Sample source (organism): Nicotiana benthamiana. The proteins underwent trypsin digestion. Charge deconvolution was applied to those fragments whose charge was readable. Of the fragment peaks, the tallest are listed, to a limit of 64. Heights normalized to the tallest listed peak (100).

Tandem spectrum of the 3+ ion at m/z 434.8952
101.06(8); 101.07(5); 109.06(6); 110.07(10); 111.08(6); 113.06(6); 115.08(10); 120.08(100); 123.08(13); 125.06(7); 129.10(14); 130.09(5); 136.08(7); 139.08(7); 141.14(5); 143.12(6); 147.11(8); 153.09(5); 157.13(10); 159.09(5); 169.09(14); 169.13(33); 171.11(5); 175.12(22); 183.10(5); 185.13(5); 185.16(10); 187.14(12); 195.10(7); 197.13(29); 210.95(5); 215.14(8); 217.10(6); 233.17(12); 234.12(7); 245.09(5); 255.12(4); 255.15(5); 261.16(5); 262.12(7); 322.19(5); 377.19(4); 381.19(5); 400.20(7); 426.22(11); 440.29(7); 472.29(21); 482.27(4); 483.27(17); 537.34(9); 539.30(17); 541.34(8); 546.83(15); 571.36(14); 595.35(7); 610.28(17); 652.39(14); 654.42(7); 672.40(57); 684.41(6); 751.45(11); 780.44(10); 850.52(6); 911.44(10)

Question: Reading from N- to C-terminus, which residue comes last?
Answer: Arginine, i.e. R.

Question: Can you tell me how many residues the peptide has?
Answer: 10 residues long.

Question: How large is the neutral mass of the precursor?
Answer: 1301.664 Da = 3 × (m/z − 1.00728).

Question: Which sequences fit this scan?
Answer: FNNFQILNHR, 0.99

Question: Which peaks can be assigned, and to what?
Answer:
101.07	Q immonium
110.07	H immonium
120.08	F immonium
175.12	y1
234.12	a2
245.09	b2-NH3
262.12	b2
426.22	y3
539.30	y4
652.39	y5
780.44	y6

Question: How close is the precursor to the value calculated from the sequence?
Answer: The calculated m/z is 434.8949, so the error is +0.7 ppm.

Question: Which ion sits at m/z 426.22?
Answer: m/z 426.22 is labelled y3, which refers to the last 3 residues (NHR), charge 1+.